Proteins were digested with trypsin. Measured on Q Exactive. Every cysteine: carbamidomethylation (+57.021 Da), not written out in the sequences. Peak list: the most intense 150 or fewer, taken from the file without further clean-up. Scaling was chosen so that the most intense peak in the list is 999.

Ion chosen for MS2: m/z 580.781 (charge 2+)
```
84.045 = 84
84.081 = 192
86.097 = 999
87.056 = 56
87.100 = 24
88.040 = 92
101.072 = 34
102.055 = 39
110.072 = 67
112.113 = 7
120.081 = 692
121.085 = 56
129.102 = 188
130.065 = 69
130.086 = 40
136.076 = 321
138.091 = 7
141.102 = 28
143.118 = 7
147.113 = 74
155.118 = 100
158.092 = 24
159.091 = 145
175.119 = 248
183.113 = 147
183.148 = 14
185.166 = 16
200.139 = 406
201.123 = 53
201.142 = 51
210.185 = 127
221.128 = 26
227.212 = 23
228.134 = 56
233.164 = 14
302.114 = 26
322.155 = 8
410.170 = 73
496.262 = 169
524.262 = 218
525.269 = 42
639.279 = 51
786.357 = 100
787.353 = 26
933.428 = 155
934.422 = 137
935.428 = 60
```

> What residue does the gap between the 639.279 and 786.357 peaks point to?
A gap of 147.078 fits phenylalanine (F), residue mass 147.068.

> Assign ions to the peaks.
175.119 = y1 +R; 524.262 = y3 +WY; 639.279 = y4 +D; 786.357 = y5 +F; 933.428 = y6 +F; 228.134 = b2 +NL; 158.092 = y1-NH3; 87.056 = a1; 200.139 = a2; 302.114 = internal DW; 410.170 = internal FFD; 86.097 = immonium L/I; 88.040 = immonium D; 120.081 = immonium F; 136.076 = immonium Y; 159.091 = immonium W; 87.100 = immonium L/I M+1; 121.085 = immonium F M+1; 201.142 = a2 M+1; 525.269 = y3 M+1

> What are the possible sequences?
{"NLFFDWYR": "confident"}

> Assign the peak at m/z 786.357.
m/z 786.357 = y5; the last 5 residues (FDWYR), charge 1+.

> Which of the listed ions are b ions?
b2.

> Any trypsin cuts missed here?
The peptide contains none.